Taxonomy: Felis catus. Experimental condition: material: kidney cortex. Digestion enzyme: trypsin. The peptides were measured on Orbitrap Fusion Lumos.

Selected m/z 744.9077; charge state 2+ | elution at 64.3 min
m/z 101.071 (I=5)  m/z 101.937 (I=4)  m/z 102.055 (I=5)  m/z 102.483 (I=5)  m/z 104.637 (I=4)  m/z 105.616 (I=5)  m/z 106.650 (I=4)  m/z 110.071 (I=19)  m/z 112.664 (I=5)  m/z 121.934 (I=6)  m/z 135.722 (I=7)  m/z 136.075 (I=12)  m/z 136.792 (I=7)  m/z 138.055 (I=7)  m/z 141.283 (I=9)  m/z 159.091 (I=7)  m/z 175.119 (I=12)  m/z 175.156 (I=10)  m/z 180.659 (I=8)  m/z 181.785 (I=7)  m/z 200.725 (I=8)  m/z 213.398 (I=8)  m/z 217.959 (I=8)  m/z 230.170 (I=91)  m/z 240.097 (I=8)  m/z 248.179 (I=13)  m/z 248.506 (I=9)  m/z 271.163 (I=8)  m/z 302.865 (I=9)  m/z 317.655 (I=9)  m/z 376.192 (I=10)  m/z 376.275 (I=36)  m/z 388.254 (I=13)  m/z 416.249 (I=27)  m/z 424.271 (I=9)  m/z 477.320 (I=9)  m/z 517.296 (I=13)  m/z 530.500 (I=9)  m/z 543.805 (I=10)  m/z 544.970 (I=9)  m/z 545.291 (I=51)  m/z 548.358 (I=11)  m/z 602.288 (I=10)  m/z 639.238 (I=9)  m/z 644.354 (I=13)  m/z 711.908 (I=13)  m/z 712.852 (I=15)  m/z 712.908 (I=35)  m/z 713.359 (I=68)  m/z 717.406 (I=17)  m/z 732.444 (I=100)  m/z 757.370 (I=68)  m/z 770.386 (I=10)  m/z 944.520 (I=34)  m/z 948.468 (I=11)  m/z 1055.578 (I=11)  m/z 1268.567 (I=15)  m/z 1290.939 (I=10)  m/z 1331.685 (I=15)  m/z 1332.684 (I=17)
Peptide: (+229.16)-WEPDPTGTK(+229.16) [high, 98%]
Matched intensity: 45%
Cleavages seen: 5 of 8
From protein: Amyloid beta precursor like protein 2 (APLP2, A0ABI7Y515)
Position in protein: 70-78
Organism: Felis catus
Annotated peaks: 102.055 is imm. E, 159.091 is imm. W, 230.170 is tag ion, 376.275 is y1, 388.254 is a1, 416.249 is b1, 477.320 is y2, 517.296 is a2, 545.291 is b2, 732.444 is y5, 757.370 is b4, 944.520 is y7